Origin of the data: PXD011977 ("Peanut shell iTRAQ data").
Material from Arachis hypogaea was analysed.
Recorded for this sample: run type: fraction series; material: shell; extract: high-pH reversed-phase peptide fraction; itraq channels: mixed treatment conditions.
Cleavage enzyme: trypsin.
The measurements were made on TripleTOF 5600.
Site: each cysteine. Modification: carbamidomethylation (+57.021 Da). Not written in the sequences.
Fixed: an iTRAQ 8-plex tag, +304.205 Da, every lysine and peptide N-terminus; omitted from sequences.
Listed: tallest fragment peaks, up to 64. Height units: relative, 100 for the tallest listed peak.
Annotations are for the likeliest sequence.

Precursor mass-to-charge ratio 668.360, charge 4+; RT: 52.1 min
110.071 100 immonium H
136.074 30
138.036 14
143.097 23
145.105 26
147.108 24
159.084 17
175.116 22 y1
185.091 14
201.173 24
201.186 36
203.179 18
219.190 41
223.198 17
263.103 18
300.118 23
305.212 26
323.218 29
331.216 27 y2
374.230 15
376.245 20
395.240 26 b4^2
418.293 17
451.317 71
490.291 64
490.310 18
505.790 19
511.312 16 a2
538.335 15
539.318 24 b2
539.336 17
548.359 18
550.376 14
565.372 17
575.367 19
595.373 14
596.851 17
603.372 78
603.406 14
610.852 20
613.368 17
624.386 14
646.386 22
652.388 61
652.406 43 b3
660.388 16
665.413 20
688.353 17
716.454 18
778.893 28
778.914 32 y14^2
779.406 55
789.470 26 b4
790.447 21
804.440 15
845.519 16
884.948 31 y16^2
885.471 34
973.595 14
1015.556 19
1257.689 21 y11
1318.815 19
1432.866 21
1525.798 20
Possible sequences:
1. SFLHLPDPSDLLAQADSLDRR (confidence 0.90)
Mods: only the fixed ones
Monoisotopic mass: 2669.4080 Da
Matched intensity: 22%
Bond coverage: 8 of 20
Neutral mass: 2669.411 Da
Order not fixed by the main ion series: S1-F2, P6-D7, P8-D10, L11-D19